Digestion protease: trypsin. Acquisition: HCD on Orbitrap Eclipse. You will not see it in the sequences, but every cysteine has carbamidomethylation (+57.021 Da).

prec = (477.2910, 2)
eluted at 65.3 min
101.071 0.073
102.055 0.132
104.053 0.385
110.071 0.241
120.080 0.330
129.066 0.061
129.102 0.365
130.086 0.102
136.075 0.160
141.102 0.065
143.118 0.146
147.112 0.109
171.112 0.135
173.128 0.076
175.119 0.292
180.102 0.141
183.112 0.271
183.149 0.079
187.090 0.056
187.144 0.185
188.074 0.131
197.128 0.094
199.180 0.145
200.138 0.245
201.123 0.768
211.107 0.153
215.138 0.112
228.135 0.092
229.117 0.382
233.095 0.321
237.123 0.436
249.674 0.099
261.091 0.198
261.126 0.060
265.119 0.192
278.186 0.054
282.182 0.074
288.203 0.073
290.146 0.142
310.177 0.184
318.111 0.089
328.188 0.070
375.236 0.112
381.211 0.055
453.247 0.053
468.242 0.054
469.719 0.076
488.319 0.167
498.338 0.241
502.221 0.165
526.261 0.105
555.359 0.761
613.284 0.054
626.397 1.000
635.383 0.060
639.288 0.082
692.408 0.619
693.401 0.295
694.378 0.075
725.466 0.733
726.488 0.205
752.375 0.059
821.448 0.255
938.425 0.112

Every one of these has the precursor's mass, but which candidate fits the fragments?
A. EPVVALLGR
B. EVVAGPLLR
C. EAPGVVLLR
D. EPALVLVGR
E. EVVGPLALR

Option B: EVVAGPLLR. b and y ion matches: 1 for A, 10 for B, 2 for C, 1 for D and 6 for E.

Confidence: confident, 99%
Peak assignments: 102.055 a1, 175.119 y1, 201.123 a2, 211.107 b2-H2O, 228.135 internal VAG, 229.117 b2, 249.674 y4^2+, 278.186 y5^2+, 288.203 y2, 310.177 b3-H2O, 328.188 b3, 381.211 b4-H2O, 498.338 y4, 555.359 y5, 626.397 y6, 725.466 y7